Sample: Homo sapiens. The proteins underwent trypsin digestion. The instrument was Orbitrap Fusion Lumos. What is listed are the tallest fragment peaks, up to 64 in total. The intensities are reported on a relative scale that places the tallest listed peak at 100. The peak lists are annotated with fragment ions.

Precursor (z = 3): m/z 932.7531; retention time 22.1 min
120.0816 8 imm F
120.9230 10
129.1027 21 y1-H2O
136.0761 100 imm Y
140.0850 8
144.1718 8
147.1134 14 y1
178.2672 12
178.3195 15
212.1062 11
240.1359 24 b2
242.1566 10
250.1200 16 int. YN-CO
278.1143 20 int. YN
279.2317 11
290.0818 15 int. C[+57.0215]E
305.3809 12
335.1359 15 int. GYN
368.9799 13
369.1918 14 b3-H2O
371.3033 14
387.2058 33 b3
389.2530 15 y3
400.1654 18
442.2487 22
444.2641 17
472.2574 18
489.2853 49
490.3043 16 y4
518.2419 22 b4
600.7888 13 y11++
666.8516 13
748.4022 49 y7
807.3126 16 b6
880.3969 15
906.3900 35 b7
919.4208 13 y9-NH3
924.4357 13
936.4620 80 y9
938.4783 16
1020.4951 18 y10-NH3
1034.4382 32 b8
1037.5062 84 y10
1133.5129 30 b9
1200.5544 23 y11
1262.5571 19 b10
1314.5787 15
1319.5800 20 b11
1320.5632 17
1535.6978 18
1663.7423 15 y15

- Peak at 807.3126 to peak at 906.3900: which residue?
  The two peaks differ by 99.0774; this matches valine (V), residue mass 99.0684.

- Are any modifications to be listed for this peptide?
  Yes, it has cyclisation to pyroglutamate on the N-terminus and carbamidomethylation on C5.

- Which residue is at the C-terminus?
  K, lysine.

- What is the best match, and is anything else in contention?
  1) [-17.0265]-QKFMC[+57.0215]EVQVEGYNYTGMGNSTNKK [99%]

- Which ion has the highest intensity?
  It is imm Y at m/z 136.0761: the immonium ion of tyrosine.

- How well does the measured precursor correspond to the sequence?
  The theoretical value, m/z 932.7524, yields a relative error of +0.8 ppm.

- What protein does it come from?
  ATP-dependent RNA helicase A (DHX9, Q08211), residues 32 to 55.